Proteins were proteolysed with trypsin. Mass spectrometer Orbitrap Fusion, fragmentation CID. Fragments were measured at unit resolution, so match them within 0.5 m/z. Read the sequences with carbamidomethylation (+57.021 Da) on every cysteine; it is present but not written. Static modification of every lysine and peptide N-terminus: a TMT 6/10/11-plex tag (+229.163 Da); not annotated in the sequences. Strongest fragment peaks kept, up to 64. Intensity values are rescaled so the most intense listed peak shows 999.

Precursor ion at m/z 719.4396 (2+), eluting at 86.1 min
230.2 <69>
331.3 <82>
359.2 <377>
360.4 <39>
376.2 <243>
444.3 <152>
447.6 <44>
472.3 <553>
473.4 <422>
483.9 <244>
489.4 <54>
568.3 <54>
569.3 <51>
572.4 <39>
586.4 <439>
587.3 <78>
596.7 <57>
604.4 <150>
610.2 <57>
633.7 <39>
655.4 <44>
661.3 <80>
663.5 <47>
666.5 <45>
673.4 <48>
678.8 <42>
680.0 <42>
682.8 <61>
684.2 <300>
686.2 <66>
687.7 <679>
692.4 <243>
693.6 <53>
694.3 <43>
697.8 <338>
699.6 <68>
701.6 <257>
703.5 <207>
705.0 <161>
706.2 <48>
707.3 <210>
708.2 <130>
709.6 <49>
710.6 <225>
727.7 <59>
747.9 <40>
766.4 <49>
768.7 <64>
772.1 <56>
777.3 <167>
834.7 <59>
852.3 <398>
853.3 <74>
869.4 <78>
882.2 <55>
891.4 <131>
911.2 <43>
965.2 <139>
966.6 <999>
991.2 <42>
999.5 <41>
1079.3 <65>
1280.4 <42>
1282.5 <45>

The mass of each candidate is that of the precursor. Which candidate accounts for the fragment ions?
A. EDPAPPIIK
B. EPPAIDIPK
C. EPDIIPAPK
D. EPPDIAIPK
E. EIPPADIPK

Result: E, EIPPADIPK.

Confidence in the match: high, 99%
Peak labels: a1 (331.3), b1 (359.2), b1 isotope (360.4), y1 (376.2), a2 (444.3), b2 (472.3), y2 (473.4), y7(2+) (483.9), y3 (586.4), y3 isotope (587.3), b4 (666.5), y4 (701.6), p-18(2+) (710.6), y7 (966.6)